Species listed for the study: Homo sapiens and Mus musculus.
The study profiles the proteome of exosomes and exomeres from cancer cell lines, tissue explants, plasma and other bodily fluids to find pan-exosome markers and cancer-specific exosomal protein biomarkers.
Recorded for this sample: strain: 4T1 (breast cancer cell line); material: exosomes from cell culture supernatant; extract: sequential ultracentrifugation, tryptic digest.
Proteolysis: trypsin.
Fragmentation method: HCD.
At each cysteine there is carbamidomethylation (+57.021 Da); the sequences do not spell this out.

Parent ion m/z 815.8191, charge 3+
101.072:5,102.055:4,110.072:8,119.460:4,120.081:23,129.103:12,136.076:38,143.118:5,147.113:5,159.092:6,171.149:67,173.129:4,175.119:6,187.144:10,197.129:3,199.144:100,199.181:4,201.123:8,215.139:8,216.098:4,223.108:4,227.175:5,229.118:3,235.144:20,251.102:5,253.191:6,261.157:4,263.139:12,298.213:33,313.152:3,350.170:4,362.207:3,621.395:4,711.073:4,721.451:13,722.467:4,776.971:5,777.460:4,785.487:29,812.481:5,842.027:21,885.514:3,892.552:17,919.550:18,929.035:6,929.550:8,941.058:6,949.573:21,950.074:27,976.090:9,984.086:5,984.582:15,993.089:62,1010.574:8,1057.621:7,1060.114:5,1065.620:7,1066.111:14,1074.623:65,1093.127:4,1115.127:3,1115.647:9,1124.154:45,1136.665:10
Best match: VVVYSNTIQSIIAIIRAMGRLK (90%)
PTMs: none
Chemical formula: C110H193N31O29S
Error: +2.2 ppm
Bond coverage: 10 of 21
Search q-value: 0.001
Observed mass: 2444.435 Da
Stretches of unproven order: S10-I11, I12-L21
Explained peaks:
101.072:5 [Imm-Q],102.055:4 [n/a],110.072:8 [n/a],119.460:4 [n/a],120.081:23 [n/a],129.103:12 [y1-H2O],136.076:38 [Imm-Y],143.118:5 [n/a],147.113:5 [y1],159.092:6 [n/a],171.149:67 [a2],173.129:4 [int(SI-CO)],175.119:6 [n/a],187.144:10 [int(TI-CO)],197.129:3 [int(TI-H2O)],199.144:100 [b2],199.181:4 [int(II-CO)],201.123:8 [int(SI)],215.139:8 [int(TI)],216.098:4 [int(NT)],223.108:4 [int(YS-CO)],227.175:5 [int(II)],229.118:3 [n/a],235.144:20 [int(VY-CO)],251.102:5 [int(YS)],253.191:6 [n/a],261.157:4 [n/a],263.139:12 [int(VY)],298.213:33 [b3],313.152:3 [n/a],350.170:4 [int(VYS)],362.207:3 [int(VVY)],621.395:4 [y11^2+],711.073:4 [n/a],721.451:13 [y13^2+],722.467:4 [n/a],776.971:5 [y14-NH3^2+],777.460:4 [n/a],785.487:29 [y14^2+],812.481:5 [n/a],842.027:21 [y15^2+],885.514:3 [n/a],892.552:17 [y16^2+],919.550:18 [n/a],929.035:6 [n/a],929.550:8 [n/a],941.058:6 [y17-NH3^2+],949.573:21 [y17^2+],950.074:27 [y17^2+ iso1],976.090:9 [n/a],984.086:5 [y18-H2O^2+],984.582:15 [y18-NH3^2+],993.089:62 [y18^2+],1010.574:8 [n/a],1057.621:7 [n/a],1060.114:5 [n/a],1065.620:7 [y19-H2O^2+],1066.111:14 [y19-NH3^2+],1074.623:65 [y19^2+],1093.127:4 [n/a],1115.127:3 [n/a],1115.647:9 [y20-NH3^2+],1124.154:45 [y20^2+],1136.665:10 [n/a]